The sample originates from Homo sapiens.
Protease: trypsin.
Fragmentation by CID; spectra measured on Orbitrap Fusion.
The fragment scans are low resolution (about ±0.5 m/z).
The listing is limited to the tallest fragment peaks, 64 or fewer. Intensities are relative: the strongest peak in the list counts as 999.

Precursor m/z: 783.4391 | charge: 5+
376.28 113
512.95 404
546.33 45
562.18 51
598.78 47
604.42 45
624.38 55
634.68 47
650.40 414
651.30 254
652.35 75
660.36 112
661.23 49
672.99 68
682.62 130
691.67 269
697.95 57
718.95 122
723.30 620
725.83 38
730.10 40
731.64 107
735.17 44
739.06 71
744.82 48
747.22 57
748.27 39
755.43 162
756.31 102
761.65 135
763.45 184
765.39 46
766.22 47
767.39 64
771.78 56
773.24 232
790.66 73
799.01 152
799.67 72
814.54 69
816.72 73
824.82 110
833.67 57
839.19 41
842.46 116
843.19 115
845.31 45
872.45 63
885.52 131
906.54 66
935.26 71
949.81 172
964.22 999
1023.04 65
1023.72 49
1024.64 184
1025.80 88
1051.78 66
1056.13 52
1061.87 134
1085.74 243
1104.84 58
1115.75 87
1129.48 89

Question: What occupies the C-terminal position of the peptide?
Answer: K, that is, lysine.

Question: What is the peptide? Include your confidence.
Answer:
* (+229.16)-C(+57.02)FNPPPK(+229.16)PEPFQFGQSSQK(+229.16)PPVAGGK(+42.01)K(+229.16), very strong

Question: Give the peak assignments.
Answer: 376.28: y1, 546.33: y2, 660.36: y4, 1024.64: y8, 512.95: y8 2+, 691.67: y9 2+, 799.01: y11 2+, 842.46: y12 2+, 906.54: y13 2+, 935.26: y14 2+, 650.40: b7 2+, 763.45: b9 2+, 885.52: b11 2+, 949.81: b12 2+, 1023.04: b13 2+, 1051.78: b14 2+, 1115.75: b15 2+, 964.22: b19 3+, 1061.87: b22 3+, 661.23: y4 isotope, 1025.80: y8 isotope

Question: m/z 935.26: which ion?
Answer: The peak at m/z 935.26 comes from y14 2+, that is, the last 14 residues (GQSSQKPPVAGGKK), charge 2+.